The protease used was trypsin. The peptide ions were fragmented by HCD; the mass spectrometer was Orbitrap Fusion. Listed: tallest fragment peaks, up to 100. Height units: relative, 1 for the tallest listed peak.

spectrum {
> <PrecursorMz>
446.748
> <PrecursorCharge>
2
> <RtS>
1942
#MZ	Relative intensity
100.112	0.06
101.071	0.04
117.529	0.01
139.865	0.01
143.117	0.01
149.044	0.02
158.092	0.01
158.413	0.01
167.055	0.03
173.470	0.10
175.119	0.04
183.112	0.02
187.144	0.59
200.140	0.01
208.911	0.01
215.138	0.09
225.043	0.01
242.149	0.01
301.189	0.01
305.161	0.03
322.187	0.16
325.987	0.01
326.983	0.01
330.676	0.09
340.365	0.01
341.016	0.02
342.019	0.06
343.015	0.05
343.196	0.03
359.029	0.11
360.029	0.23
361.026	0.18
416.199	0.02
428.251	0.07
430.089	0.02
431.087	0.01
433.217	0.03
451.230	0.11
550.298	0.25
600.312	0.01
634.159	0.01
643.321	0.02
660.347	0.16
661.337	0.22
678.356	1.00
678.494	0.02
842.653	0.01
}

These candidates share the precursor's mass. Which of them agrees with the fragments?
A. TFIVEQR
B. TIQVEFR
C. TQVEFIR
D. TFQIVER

TIQVEFR, option B.

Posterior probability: 99%
Peaks accounted for: 101.071 [imm. Q]; 158.092 [y1-NH3]; 175.119 [y1]; 187.144 [a2]; 215.138 [b2]; 242.149 [int IQ]; 305.161 [y2-NH3]; 322.187 [y2]; 330.676 [y5-H2O^2+]; 343.196 [b3]; 433.217 [y3-H2O]; 451.230 [y3]; 550.298 [y4]; 660.347 [y5-H2O]; 678.356 [y5]